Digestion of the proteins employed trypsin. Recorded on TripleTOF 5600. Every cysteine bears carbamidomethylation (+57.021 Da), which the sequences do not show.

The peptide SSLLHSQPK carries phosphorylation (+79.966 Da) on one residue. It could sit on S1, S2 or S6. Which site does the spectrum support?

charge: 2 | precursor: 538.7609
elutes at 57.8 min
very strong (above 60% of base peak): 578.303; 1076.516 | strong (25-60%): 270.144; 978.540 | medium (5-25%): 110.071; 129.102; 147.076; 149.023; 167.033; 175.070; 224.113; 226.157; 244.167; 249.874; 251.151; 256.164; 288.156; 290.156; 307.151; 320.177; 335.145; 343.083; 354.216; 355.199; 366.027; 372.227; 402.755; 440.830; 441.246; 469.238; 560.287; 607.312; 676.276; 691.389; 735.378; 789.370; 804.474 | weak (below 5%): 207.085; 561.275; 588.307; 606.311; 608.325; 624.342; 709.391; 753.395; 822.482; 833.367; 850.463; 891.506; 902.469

Answer: S6 (SSLLHS(ph)QPK). Take b2 at 175.070, b3 at 288.156 and y6 at 789.370: this evidence fits S6 and not S2. Compatible with b2 at 175.070, b3 at 288.156 and y6 at 789.370: S6. Not compatible: S1.

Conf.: near certain
Annotated peaks:
immonium H	110.071
y1-H2O	129.102
a2	147.076
b2	175.070
y2-H2O	226.157
y2	244.167
int. LH	251.151
b3-H2O	270.144
b3	288.156
y3-H2O	354.216
y3-NH3	355.199
y3	372.227
y4-H3PO4	441.246
y5-H3PO4	578.303
y5	676.276
y6-H3PO4	691.389
b7-H3PO4	735.378
y6	789.370
y7-H3PO4	804.474
b7	833.367
y8-H3PO4	891.506
p	1076.516